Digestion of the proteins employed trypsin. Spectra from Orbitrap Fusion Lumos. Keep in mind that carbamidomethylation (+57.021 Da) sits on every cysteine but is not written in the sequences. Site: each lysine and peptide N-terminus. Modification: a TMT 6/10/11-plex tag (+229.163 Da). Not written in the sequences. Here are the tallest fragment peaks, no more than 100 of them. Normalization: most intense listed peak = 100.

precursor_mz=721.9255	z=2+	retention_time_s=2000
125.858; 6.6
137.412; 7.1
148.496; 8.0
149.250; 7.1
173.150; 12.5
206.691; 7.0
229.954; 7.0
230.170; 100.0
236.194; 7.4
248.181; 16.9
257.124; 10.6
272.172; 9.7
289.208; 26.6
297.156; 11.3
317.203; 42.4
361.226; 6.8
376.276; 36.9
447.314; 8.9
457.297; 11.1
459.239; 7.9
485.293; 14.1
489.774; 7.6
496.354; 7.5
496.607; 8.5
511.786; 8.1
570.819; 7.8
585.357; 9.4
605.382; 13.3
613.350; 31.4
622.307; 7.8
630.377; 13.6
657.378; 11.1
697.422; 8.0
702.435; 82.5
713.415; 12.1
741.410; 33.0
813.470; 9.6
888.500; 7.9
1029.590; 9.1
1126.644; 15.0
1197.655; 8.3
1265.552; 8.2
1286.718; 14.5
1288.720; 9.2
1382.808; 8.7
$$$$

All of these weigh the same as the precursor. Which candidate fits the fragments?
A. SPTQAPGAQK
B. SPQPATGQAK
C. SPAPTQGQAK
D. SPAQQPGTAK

Answer: D

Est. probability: 0.99
Annotated peaks: 376.276 (y1); 447.314 (y2); 605.382 (y4); 702.435 (y5); 1029.590 (y8); 1126.644 (y9); 317.203 (b1); 485.293 (b3); 613.350 (b4); 741.410 (b5); 813.470 (y6-NH3); 289.208 (a1); 457.297 (a3); 585.357 (a4); 713.415 (p-NH3(2+)); 257.124 (int(QQ)); 297.156 (int(PAQ)); 230.170 (cleaved tag)